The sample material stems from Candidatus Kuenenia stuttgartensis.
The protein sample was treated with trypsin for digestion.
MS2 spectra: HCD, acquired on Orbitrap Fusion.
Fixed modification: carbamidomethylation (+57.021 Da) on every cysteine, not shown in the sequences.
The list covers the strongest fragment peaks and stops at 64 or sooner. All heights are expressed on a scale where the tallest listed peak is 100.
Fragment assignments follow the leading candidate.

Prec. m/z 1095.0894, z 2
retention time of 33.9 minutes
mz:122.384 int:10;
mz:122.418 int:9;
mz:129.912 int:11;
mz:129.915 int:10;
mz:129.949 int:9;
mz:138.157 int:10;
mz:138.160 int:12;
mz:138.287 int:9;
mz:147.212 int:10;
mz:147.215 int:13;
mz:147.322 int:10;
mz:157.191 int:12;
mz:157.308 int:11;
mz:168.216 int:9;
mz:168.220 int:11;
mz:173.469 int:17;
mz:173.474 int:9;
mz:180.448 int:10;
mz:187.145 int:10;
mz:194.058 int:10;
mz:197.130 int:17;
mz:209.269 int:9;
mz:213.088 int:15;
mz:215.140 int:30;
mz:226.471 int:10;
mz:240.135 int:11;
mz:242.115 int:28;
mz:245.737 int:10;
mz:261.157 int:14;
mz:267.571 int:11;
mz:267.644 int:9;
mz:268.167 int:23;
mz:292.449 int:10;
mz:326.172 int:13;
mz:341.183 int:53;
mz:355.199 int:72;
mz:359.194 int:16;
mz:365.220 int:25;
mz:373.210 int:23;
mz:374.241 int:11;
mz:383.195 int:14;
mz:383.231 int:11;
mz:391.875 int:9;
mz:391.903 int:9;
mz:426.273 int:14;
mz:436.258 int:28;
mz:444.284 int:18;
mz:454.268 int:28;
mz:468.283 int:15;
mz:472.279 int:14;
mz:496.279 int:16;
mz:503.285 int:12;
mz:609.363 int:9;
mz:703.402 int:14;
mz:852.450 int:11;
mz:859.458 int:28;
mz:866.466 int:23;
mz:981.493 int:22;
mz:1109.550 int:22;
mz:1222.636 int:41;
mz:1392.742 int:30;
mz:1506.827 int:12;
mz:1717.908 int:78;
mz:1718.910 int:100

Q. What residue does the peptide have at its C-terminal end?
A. Lysine, symbol K.

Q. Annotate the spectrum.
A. 261.157 y2 +NK | 374.241 y3 +L | 503.285 y4 +E | 703.402 y6 +SL | 866.466 y7 +Y | 981.493 y8 +D | 1109.550 y9 +Q | 1222.636 y10 +L | 1392.742 y12 +GI | 1717.908 y15 +PDL | 859.458 y15++ | 215.140 b2 +IT | 373.210 b4 +AS | 472.279 b5 +V | 197.130 b2-H2O | 268.167 b3-H2O | 355.199 b4-H2O | 454.268 b5-H2O | 187.145 a2 | 444.284 a5 | 213.088 int. PD | 326.172 int. PDL | 359.194 int. TASV | 383.195 int. PDLG | 496.279 int. PDLGI | 609.363 int. PDLGIL | 1718.910 y15 isotope

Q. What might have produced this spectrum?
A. ITASVPDLGILQDYSLELNK
ID confidence: 99%